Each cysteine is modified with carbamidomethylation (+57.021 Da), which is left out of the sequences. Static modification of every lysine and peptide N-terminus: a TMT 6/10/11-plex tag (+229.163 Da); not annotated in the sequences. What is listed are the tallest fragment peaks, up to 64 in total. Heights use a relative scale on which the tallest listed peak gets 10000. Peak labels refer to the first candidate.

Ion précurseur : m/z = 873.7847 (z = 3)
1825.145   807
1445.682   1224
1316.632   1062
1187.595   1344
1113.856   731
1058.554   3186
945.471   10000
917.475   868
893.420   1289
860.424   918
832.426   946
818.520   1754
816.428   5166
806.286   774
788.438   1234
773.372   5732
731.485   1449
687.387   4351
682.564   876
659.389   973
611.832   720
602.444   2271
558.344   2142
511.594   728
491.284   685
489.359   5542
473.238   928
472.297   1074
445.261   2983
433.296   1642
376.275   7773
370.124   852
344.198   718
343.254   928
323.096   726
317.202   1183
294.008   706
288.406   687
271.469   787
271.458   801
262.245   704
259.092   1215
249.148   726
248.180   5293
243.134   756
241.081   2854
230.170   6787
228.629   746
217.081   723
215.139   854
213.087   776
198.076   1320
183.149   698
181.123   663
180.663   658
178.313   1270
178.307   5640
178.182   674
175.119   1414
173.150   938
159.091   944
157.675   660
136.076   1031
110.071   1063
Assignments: y1 at 376.275, y2 at 489.359, y3 at 602.444, y4 at 731.485, y5 at 818.520, b1 at 317.202, b2 at 445.261, b3 at 558.344, b4 at 687.387, b5 at 816.428, b6 at 945.471, b7 at 1058.554, b8 at 1187.595, b9 at 1316.632, b10 at 1445.682, a4 at 659.389, a5 at 788.438, a6 at 917.475, internal-LE-CO at 215.139, internal-SE at 217.081, internal-EE-H2O at 241.081, internal-LE at 243.134, internal-EE at 259.092, whole tag at 230.170
Best hit: SQLEEELEEEQNNSELLK (99%)
Modified residues: only the fixed ones
Formula: C105[13C]8H185N25[15N]2O43
Theoretical neutral mass: 2618.3329 Da
Matched intensity: 58%
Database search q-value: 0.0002
Protein match: Myosin-14 (Myh14, Q6URW6)
Location: 1760-1777
Organism: Mus musculus
Observed mass: 2618.332 Da
Peptide ends: one end was not made by the enzyme
Residues whose order the peaks leave open: Q11-N13

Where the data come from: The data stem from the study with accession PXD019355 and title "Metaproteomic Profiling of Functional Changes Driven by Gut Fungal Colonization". The sample comes from Mus musculus. Conditions of this sample: material: jejunal tissue. Digest: trypsin. Instrument: Orbitrap Fusion Lumos; fragmentation: HCD.